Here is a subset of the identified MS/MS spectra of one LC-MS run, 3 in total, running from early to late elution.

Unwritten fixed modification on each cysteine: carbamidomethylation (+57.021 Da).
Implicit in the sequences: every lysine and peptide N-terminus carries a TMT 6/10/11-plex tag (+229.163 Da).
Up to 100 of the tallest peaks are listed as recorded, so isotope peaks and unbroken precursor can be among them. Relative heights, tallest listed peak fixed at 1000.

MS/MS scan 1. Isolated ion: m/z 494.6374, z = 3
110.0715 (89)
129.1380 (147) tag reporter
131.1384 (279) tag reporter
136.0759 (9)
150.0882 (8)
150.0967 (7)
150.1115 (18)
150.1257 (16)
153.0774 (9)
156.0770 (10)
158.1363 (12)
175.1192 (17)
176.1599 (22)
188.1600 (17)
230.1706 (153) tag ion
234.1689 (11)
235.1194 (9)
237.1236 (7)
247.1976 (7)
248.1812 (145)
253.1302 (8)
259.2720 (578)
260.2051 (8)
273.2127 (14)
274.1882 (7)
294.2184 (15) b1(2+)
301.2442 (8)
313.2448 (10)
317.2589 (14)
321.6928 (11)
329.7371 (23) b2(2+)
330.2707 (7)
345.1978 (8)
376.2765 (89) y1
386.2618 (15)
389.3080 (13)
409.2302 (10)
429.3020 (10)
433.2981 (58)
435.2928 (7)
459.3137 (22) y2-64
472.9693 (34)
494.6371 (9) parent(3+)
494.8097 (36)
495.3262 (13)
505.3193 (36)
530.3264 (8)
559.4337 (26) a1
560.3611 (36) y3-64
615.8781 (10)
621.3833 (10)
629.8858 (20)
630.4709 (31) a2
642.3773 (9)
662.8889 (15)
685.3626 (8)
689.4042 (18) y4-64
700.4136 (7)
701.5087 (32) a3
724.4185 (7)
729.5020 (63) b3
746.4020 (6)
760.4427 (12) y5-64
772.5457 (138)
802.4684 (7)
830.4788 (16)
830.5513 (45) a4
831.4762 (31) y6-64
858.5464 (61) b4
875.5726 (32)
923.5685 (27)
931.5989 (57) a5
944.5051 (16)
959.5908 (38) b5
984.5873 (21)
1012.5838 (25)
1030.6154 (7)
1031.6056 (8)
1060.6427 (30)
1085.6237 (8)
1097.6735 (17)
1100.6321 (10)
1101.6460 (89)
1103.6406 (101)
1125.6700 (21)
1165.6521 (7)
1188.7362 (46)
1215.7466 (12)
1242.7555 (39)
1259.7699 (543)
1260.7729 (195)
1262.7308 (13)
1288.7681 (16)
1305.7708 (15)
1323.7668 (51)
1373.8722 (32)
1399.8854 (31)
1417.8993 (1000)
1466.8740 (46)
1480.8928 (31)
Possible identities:
1. KAAETM(ox)K: strong
Calculated mass: 1480.8892 Da

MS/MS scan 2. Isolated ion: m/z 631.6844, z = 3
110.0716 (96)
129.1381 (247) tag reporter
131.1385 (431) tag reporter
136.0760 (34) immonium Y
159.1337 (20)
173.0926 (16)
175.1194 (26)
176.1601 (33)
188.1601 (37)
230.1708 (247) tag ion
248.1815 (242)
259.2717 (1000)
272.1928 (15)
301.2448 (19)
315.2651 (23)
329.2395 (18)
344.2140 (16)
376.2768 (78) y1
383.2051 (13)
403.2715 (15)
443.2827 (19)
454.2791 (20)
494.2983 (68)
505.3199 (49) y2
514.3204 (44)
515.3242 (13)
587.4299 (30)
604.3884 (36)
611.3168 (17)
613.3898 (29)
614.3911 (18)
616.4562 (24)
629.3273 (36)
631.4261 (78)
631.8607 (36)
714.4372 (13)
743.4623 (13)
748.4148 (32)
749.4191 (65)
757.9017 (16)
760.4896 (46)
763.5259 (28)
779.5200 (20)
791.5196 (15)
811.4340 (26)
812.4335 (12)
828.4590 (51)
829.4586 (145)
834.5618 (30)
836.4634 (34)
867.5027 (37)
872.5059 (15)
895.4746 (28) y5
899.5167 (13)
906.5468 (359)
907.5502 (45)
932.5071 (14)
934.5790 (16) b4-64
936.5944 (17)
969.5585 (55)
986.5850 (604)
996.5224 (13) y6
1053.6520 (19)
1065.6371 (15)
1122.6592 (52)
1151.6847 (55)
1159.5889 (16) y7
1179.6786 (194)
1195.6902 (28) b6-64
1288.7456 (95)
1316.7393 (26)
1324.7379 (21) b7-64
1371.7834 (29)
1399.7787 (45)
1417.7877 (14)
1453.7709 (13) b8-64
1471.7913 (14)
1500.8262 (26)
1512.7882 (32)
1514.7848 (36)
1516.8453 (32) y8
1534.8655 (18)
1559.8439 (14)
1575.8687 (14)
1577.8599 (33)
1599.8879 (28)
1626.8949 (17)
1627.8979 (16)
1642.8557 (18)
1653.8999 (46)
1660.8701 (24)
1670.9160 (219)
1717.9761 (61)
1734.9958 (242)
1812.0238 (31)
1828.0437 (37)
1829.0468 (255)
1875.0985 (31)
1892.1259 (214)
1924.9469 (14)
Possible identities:
1. M(ox)KYTFNEEK: strong
Calculated mass: 1892.0322 Da
Looks chimeric with: KGFDPERVEK [z=3] - 604.39 is y3, 760.49 is y4, 791.52 is b3, 906.55 is b4, 986.59 is y6, 1288.75 is b7

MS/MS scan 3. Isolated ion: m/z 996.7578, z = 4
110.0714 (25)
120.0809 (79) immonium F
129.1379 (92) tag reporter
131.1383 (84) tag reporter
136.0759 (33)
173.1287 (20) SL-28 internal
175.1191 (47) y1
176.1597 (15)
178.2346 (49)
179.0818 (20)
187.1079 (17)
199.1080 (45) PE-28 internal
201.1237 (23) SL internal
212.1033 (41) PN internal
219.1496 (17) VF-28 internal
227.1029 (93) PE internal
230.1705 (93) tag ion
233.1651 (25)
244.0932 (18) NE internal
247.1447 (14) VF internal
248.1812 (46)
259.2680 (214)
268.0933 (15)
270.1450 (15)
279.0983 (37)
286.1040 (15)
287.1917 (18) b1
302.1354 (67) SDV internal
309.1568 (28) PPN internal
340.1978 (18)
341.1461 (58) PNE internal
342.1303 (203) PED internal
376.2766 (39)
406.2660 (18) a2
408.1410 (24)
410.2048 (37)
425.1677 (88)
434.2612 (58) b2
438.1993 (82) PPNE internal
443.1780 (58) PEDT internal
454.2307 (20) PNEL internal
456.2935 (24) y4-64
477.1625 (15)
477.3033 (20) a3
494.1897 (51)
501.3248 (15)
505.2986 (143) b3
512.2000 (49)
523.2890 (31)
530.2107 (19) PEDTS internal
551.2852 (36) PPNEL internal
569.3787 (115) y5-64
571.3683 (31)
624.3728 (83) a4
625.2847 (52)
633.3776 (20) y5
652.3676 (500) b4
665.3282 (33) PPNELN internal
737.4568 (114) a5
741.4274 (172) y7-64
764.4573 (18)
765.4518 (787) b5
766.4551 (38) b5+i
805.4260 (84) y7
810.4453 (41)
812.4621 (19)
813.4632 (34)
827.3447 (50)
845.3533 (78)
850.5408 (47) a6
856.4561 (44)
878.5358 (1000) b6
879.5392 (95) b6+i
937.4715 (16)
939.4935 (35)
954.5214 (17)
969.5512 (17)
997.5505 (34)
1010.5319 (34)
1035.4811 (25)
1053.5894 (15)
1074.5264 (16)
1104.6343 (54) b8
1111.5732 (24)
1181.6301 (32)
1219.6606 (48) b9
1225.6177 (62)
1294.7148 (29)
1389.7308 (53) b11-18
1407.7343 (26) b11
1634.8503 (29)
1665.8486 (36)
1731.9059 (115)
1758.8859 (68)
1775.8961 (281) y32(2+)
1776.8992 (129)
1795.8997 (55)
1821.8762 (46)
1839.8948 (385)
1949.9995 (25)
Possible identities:
1. GFAFLLPEDTSLSDVFIPPNELNTAM(ox)NGDIVM(ox)VR: strong
Calculated mass: 3982.9899 Da

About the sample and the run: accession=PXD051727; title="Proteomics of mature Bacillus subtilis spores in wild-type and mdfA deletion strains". This sample is of Bacillus subtilis PY79 origin. Recorded for this sample: strain: PY79; material: mature spores; extract: high pH reversed-phase peptide fraction; fraction: 5. Digestion of the proteins employed trypsin. The measurements were made on Orbitrap Fusion.